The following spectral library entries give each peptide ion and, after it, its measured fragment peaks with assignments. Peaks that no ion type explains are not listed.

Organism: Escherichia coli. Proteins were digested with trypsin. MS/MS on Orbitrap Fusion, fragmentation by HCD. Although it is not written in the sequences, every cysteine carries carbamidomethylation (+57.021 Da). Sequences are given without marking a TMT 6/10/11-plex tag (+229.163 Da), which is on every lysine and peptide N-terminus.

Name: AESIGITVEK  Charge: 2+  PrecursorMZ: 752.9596
- 273.218; 34.2 a1
- 301.213; 49.0 b1
- 376.282; 99.4 y1
- 402.261; 26.2 a2
- 430.256; 83.5 b2
- 489.293; 19.0 a3
- 499.278; 9.0 b3-H2O
- 505.324; 57.2 y2
- 517.288; 98.6 b3
- 602.377; 35.2 a4
- 604.393; 37.2 y3
- 612.361; 13.6 b4-H2O
- 630.372; 54.8 b4
- 687.393; 92.7 b5
- 705.441; 78.9 y4
- 743.954; 36.8 precursor-H2O^2
- 772.483; 21.3 a6
- 800.477; 63.4 b6
- 818.525; 18.8 y5
- 875.546; 100.0 y6
- 883.515; 17.5 b7-H2O
- 901.525; 48.2 b7
- 982.583; 21.6 b8-H2O
- 988.630; 25.4 y7
- 1000.594; 20.4 b8
- 1075.662; 47.5 y8
- 1129.636; 32.1 b9
- 1204.704; 30.2 y9
Estimated confidence: 99%

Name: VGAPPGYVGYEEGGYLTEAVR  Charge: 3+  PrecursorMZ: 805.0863
- 136.075; 100.0 Y immonium
- 175.119; 22.7 y1
- 193.097; 24.5 int GY-CO
- 213.087; 8.3 int TE-H2O
- 221.092; 10.6 int GY
- 231.097; 5.9 int TE
- 241.082; 5.7 int EE-H2O
- 259.092; 5.6 int EE
- 265.118; 6.0 int YE-CO
- 274.187; 6.4 y2
- 293.113; 8.0 int YE
- 345.224; 16.3 y3
- 415.197; 6.4 int PPGY
- 474.267; 10.4 y4
- 575.314; 21.5 y5
- 688.397; 21.5 y6
- 708.430; 72.4 b6
- 843.498; 22.2 a7
- 851.461; 8.9 y7
- 871.493; 63.0 b7
- 908.482; 16.3 y8
- 965.504; 49.4 y9
- 970.561; 18.7 b8
- 1027.582; 29.9 b9
- 1094.546; 31.5 y10
- 1205.579; 5.4 y11-H2O
- 1223.589; 19.7 y11
- 1224.592; 20.7 y11 13C
- 1443.672; 17.7 y13
- 1444.676; 25.3 y13 13C
Estimated confidence: 99%

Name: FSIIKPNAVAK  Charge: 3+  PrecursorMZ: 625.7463
- 376.281; 53.4 y1
- 377.244; 17.5 b1
- 447.319; 31.7 y2
- 464.277; 30.6 b2
- 524.357; 79.7 b5^2
- 546.387; 22.0 y3
- 593.393; 33.1 y7^2
- 617.423; 17.9 y4
- 620.069; 29.5 precursor-NH3^3
- 629.905; 34.5 b7^2
- 665.421; 15.2 b8^2
- 665.925; 19.7 b8^2 13C
- 690.443; 16.0 b4
- 714.959; 27.2 b9^2
- 749.995; 27.1 y10^2
- 828.519; 100.0 y6
Estimated confidence: 99%